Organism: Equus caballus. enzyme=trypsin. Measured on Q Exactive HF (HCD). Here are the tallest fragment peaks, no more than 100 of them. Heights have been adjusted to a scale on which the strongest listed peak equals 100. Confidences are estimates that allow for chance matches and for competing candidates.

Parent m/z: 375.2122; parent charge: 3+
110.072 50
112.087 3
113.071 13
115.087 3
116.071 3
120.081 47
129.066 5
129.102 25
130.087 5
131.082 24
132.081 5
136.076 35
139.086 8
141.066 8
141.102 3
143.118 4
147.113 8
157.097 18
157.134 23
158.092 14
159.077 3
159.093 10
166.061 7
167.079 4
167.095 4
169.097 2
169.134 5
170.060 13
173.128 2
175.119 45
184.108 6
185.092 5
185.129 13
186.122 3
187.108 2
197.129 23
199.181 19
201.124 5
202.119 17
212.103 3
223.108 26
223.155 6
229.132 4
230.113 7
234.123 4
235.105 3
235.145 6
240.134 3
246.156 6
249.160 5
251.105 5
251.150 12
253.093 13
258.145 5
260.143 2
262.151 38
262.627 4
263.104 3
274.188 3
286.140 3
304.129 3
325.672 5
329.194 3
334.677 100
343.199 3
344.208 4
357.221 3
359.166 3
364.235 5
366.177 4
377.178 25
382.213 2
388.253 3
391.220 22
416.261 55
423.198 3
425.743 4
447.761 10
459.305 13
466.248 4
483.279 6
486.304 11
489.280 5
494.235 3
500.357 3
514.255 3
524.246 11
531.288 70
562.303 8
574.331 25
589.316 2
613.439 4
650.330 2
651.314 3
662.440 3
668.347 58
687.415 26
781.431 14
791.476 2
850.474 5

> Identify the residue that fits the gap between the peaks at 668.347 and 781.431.
Delta = 113.084; match: leucine or isoleucine (L/I) (residue mass 113.084).

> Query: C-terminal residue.
The residue is arginine (R).

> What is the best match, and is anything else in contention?
1. (+57.02)-TALIHDGLAR (prob. 85%)

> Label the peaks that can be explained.
110.072 imm. H, 112.087 imm. R-NH3, 131.082 a1, 157.134 internal AL-CO, 158.092 y1-NH3, 159.077 b1, 175.119 y1, 185.129 internal AL, 202.119 a2, 212.103 b2-H2O, 223.155 internal IH-CO, 229.132 y2-NH3, 230.113 b2, 246.156 y2, 251.150 internal IH, 253.093 internal HD, 286.140 internal DGL, 325.672 y6-H2O^2, 334.677 y6^2, 343.199 b3, 364.235 internal LIH, 366.177 internal IHD, 382.213 y7-H2O^2, 391.220 y7^2, 416.261 y4, 423.198 internal IHDG, 447.761 y8^2, 466.248 b9-H2O^2, 483.279 y9^2, 531.288 y5, 650.330 y6-H2O, 668.347 y6, 781.431 y7

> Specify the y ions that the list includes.
y1, y2, y4, y5, y6, y7, y8 and y9.

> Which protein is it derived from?
40S ribosomal protein S12 (RPS12, A0A3Q2I8Q1), residues 58 to 67.

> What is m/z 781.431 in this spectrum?
The ion at m/z 781.431 is y7, corresponding to the last 7 residues (IHDGLAR), charge 1+.

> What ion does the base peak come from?
It is y6^2 at m/z 334.677: the last 6 residues (HDGLAR), charge 2+.